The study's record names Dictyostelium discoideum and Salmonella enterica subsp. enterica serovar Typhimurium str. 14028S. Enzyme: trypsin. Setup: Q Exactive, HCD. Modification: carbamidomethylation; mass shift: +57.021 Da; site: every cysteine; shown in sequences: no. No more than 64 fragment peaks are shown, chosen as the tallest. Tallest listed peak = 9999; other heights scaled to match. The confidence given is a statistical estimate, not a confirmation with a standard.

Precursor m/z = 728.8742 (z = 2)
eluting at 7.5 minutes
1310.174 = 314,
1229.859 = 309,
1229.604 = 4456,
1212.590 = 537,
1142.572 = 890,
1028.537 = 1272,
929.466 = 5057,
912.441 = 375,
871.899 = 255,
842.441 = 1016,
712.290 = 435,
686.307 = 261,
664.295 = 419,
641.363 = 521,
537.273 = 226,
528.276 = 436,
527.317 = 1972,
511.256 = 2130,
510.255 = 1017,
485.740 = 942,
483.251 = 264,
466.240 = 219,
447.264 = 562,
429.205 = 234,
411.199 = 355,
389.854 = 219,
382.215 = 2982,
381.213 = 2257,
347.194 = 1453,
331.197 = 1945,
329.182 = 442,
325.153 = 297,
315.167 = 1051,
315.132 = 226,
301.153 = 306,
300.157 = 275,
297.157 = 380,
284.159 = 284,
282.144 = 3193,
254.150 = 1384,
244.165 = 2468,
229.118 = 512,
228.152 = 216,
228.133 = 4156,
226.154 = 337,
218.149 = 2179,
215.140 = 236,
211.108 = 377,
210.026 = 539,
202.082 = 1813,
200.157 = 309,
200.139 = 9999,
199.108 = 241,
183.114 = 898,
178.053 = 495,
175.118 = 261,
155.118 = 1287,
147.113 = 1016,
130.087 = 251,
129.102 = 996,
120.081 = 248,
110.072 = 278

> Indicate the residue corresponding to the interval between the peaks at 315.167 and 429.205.
Between the peaks lies a gap of 114.038, matching asparagine (N), for which the residue mass is 114.043.

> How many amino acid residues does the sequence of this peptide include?
Length: 14 residues.

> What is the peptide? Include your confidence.
NISNVSNSNPVSPK, probability 0.99

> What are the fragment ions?
129.102,y1-H2O
130.087,y1-NH3
147.113,y1
200.139,a2
202.082,internal SN
211.108,b2-NH3
226.154,y2-H2O
228.133,b2
244.165,y2
284.159,internal PVS
297.157,b3-H2O
315.167,b3
331.197,y3
381.213,internal PVSP
411.199,b4-H2O
429.205,b4
511.256,b5-NH3
527.317,y5
528.276,b5
641.363,y6
842.441,y8
912.441,y9-NH3
929.466,y9
1028.537,y10
1142.572,y11
1212.590,y12-NH3
1229.604,y12

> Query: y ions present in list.
y1, y2, y3, y5, y6, y8, y9, y10, y11 and y12.

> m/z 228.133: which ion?
m/z 228.133, ion b2, the first 2 residues (NI), charge 1+.

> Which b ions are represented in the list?
b2, b3, b4 and b5.

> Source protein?
Uncharacterized protein (DDB_G0279091, Q54XA8, Dictyostelium discoideum), residues 930 to 943.